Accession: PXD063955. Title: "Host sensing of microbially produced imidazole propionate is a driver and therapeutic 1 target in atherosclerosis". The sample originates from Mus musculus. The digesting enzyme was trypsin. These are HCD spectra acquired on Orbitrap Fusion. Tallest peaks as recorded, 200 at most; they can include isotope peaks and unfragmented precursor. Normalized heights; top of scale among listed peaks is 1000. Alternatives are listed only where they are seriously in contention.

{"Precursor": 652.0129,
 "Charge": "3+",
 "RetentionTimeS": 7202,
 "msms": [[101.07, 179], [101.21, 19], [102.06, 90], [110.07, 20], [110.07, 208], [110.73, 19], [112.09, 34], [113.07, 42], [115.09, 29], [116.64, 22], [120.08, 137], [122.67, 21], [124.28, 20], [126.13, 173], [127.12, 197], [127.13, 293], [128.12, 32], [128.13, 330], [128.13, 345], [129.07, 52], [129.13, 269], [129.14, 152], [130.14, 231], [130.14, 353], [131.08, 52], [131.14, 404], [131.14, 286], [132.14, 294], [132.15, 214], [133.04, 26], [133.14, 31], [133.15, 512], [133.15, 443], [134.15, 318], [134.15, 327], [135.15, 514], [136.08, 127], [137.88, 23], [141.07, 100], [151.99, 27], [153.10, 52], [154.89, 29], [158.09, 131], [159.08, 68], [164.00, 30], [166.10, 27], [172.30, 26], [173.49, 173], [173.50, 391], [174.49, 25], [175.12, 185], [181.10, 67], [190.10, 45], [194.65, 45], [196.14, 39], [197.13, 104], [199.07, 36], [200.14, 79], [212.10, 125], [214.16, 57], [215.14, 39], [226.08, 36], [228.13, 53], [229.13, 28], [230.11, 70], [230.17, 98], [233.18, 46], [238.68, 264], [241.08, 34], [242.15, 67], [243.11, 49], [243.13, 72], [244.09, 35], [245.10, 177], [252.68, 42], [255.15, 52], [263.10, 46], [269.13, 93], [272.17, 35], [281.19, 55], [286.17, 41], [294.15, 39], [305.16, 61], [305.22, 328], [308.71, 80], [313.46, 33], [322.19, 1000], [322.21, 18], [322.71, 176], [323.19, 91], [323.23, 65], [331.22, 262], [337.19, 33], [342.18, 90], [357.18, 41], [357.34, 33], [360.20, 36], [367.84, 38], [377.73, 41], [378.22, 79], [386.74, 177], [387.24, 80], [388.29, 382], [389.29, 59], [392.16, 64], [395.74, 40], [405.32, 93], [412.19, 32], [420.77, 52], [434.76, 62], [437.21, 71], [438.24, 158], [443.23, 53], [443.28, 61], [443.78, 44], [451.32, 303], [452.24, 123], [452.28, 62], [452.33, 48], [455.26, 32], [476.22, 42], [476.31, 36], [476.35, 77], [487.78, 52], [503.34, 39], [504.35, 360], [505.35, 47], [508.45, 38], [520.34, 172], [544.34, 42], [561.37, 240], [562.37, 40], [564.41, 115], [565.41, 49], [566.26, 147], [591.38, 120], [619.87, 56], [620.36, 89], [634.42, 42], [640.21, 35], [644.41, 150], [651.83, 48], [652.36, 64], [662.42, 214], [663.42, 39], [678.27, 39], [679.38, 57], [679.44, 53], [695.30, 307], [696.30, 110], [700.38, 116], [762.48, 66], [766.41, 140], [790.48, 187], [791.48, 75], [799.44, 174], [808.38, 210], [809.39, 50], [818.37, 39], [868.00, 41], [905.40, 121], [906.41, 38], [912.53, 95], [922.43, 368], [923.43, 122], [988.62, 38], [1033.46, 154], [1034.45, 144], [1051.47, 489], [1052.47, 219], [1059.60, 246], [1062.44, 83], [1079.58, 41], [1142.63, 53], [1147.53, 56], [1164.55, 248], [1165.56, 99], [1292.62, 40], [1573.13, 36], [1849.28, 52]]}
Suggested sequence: K[TMTpro]AGTQIENIEEDFR
Chance of being right: 0.70
Other candidates: [TMTpro]-KAGTQIENIEEDFR (0.25)
Localization is not certain.
Precursor neutral mass: 1953.017 Da
Peak annotations (best match):
- immonium Q, 101.07
- immonium E, 102.06
- immonium R-NH3, 112.09
- immonium F, 120.08
- tag reporter, 126.13
- tag reporter, 127.12
- tag reporter, 127.13
- tag reporter, 128.12
- tag reporter, 128.13
- tag reporter, 128.13
- internal-AG, 129.07
- tag reporter, 129.13
- tag reporter, 129.14
- tag reporter, 130.14
- tag reporter, 130.14
- internal-GT-CO, 131.08
- tag reporter, 131.14
- tag reporter, 131.14
- tag reporter, 132.14
- tag reporter, 132.15
- tag reporter, 133.14
- tag reporter, 133.15
- tag reporter, 133.15
- tag reporter, 134.15
- tag reporter, 134.15
- tag reporter, 135.15
- internal-GT-H2O, 141.07
- y1-NH3, 158.09
- internal-GT, 159.08
- y1, 175.12
- internal-NI-CO, 200.14
- internal-TQ-H2O, 212.10
- internal-QI-CO, 214.16
- internal-IE-CO, 215.14
- internal-EN-H2O, 226.08
- internal-NI, 228.13
- internal-TQ, 230.11
- internal-QI, 242.15
- internal-IE, 243.13
- internal-EN, 244.09
- b2(2+), 252.68
- internal-DF, 263.10
- b3(2+), 281.19
- y2-NH3, 305.16
- whole tag, 305.22
- y2, 322.19
- b4-H2O(2+), 322.71
- y2 M+1, 323.19
- internal-IEN, 357.18
- b5-H2O(2+), 386.74
- b5-H2O(2+) M+1, 387.24
- b5(2+), 395.74
- a1, 405.32
- y3, 437.21
- b6-H2O(2+), 443.28
- b6(2+), 452.28
- a2, 476.35
- b2, 504.35
- b2 M+1, 505.35
- b3-NH3, 544.34
- b3, 561.37
- b3 M+1, 562.37
- y4, 566.26
- a4, 634.42
- b4-H2O, 644.41
- b4, 662.42
- b4 M+1, 663.42
- y5-NH3, 678.27
- y5, 695.30
- y5 M+1, 696.30
- a5, 762.48
- b5, 790.48
- b5 M+1, 791.48
- y6, 808.38
- y6 M+1, 809.39
- y7-NH3, 905.40
- y7-NH3 M+1, 906.41
- y7, 922.43
- y7 M+1, 923.43
- y8-H2O, 1033.46
- y8-NH3, 1034.45
- y8, 1051.47
- y8 M+1, 1052.47
- y9-NH3, 1147.53
- y9, 1164.55
- y9 M+1, 1165.56
- y10, 1292.62